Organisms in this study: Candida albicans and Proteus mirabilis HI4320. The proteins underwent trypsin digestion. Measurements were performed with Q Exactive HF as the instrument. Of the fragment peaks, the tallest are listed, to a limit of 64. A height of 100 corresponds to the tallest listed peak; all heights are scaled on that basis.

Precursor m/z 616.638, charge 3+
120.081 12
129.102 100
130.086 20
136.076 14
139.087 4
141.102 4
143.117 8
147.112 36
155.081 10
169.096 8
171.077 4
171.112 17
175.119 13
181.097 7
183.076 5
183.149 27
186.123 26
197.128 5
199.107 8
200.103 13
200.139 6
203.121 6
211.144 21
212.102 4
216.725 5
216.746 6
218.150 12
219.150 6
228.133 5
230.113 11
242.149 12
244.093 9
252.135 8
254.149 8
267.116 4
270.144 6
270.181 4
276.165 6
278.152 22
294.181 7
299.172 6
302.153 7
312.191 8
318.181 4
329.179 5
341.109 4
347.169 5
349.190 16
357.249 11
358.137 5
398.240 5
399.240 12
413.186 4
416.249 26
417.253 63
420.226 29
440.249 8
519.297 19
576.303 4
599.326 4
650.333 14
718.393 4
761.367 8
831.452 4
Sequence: GKPLTQSENDQMVAAMK (fairly confident, 90%)
Modifications: none
Theoretical neutral mass: 1846.8917 Da
Share of listed intensity explained: 44%
Cleavages seen: 7 of 16
Source protein: Outer membrane protein assembly factor BamC (nlpB, B4EY77)
Position in protein: 324-340
Measured neutral mass: 1846.892 Da
Residues whose order the peaks leave open: G1-K2, P3-Q11
Annotated peaks:
120.081 12 unknown
129.102 100 y1-H2O
130.086 20 y1-NH3
136.076 14 unknown
139.087 4 unknown
141.102 4 unknown
143.117 8 unknown
147.112 36 y1
155.081 10 unknown
169.096 8 b2-NH3
171.077 4 unknown
171.112 17 unknown
175.119 13 unknown
181.097 7 unknown
183.076 5 unknown
183.149 27 unknown
186.123 26 b2
197.128 5 unknown
199.107 8 unknown
200.103 13 unknown
200.139 6 unknown
203.121 6 unknown
211.144 21 unknown
212.102 4 unknown
216.725 5 unknown
216.746 6 unknown
218.150 12 unknown
219.150 6 unknown
228.133 5 unknown
230.113 11 unknown
242.149 12 int VAA
244.093 9 unknown
252.135 8 unknown
254.149 8 unknown
267.116 4 unknown
270.144 6 unknown
270.181 4 unknown
276.165 6 unknown
278.152 22 y2
294.181 7 int PLT-H2O
299.172 6 unknown
302.153 7 int MVA
312.191 8 int PLT
318.181 4 unknown
329.179 5 unknown
341.109 4 unknown
347.169 5 unknown
349.190 16 y3
357.249 11 unknown
358.137 5 int NDQ
398.240 5 unknown
399.240 12 unknown
413.186 4 unknown
416.249 26 unknown
417.253 63 unknown
420.226 29 y4
440.249 8 int PLTQ
519.297 19 y5
576.303 4 unknown
599.326 4 unknown
650.333 14 y6
718.393 4 unknown
761.367 8 y7-NH3
831.452 4 unknown